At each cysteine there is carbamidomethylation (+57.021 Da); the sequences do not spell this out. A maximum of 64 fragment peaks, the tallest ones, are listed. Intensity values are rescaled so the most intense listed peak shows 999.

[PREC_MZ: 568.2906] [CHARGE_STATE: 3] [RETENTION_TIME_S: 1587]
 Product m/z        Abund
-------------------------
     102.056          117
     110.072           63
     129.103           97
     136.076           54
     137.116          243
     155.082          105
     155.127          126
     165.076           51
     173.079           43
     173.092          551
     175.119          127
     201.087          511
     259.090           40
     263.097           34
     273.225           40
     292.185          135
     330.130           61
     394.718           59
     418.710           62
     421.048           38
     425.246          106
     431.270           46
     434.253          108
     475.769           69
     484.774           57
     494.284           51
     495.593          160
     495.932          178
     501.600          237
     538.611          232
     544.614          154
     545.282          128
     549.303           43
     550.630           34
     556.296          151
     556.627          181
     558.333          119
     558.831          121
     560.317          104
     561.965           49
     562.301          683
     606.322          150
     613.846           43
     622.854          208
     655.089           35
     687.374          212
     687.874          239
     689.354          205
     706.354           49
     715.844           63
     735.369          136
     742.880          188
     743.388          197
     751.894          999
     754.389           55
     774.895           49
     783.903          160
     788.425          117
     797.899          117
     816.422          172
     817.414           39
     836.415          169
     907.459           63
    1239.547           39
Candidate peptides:
* AEEEEKAKVEEQKR (0.99)
Monoisotopic mass: 1701.8533 Da | Precursor error: -2.0 ppm | Backbone bonds with an ion: 11 of 13 | Organism: Homo sapiens | Precursor neutral mass: 1701.850 Da | Order not fixed by the main ion series: A7-K8, Q12-K13
Identified fragments: y12 2+ (751.894) | a2 (173.092) | b2 (201.087) | y11 2+ isotope (687.874) | y12 3+ (501.600) | y11 2+ (687.374) | y10 2+ (622.854) | y5 (689.354) | y12-NH3 2+ (743.388) | y12-H2O 2+ (742.880) | y13 2+ (816.422) | y13 3+ (544.614) | y1 (175.119) | y9 2+ isotope (558.831) | y9 2+ (558.333) | imm E (102.056) | y6 (788.425) | y4 (560.317) | b3 (330.130) | y6 2+ (394.718) | y8 2+ (494.284) | y3 (431.270) | y10-H2O 2+ (613.846)

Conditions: Species of origin: Homo sapiens. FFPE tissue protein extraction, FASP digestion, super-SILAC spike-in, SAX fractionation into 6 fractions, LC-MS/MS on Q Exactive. Sample details: material: FFPE prostate tissue; extract: whole cell protein extract; method: super-SILAC spike-in, SAX fractionation, Q Exactive. The proteins were cleaved with trypsin. Fragmentation: HCD.